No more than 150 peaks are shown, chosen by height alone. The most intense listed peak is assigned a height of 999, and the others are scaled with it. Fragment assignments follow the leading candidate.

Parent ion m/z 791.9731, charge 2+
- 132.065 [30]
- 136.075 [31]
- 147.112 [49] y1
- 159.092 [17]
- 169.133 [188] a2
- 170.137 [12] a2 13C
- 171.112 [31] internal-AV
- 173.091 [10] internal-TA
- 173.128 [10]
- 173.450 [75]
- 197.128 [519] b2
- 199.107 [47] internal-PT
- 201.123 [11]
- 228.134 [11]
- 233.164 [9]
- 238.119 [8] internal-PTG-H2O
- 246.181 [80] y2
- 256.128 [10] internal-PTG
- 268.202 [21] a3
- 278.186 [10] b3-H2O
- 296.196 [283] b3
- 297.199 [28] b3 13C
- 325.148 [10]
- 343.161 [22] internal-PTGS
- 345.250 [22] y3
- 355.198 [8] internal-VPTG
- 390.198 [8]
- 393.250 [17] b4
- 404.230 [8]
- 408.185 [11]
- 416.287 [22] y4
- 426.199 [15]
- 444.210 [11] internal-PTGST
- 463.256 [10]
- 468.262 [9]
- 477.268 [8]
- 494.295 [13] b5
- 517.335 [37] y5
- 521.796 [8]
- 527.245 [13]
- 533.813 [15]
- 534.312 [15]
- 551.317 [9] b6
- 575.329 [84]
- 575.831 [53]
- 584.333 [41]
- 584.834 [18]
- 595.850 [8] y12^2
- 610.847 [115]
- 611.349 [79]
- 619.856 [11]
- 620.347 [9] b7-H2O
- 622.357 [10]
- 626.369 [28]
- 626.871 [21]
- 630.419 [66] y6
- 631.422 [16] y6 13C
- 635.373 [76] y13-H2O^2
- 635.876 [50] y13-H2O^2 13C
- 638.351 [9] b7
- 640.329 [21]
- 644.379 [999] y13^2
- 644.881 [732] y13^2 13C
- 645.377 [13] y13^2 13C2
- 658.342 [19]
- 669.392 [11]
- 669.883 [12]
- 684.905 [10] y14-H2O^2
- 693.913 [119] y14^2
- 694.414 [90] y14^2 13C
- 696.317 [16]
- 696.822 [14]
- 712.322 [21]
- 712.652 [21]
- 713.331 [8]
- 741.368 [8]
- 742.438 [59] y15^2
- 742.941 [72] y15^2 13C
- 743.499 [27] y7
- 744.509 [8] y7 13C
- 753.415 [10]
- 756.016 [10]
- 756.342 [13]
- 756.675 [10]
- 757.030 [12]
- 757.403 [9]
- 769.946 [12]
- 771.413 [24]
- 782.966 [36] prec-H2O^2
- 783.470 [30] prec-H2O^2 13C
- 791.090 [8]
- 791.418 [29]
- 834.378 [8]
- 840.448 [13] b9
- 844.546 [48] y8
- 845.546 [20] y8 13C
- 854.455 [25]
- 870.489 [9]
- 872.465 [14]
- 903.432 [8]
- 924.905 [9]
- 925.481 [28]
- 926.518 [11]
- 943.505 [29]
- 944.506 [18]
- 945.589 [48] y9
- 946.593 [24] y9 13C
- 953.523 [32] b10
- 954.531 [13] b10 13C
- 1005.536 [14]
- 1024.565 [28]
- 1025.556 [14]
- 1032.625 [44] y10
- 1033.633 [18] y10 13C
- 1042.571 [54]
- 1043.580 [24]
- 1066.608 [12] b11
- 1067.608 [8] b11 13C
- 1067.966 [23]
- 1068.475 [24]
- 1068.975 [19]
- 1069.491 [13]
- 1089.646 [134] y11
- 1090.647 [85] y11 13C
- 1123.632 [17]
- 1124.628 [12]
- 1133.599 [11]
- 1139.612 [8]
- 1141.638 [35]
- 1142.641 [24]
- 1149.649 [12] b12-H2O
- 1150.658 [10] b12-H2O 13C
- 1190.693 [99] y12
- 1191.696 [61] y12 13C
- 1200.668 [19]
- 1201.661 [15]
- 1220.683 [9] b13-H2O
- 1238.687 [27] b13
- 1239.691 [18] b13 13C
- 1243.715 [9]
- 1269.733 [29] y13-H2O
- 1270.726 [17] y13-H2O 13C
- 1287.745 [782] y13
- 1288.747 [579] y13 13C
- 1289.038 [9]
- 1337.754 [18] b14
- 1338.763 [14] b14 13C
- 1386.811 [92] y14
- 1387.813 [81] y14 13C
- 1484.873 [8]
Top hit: VPVPTGSTTILTAVVK
Conf.: 99%
Next best: -
Modifications: none; Monoisotopic mass: 1581.9342 Da; Error: -1.6 ppm; Bonds covered: 15 of 15; Observed mass: 1581.932 Da; Residues whose order the peaks leave open: none

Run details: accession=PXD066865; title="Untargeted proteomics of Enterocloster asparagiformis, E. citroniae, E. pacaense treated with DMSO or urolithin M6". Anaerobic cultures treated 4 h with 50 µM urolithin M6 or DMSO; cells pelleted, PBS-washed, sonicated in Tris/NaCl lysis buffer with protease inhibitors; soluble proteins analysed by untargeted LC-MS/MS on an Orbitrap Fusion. Sample details: material: cell lysate; treatment: vehicle (DMSO); time: 4 h. Enzyme: trypsin. Measurements were performed with Orbitrap Fusion as the instrument.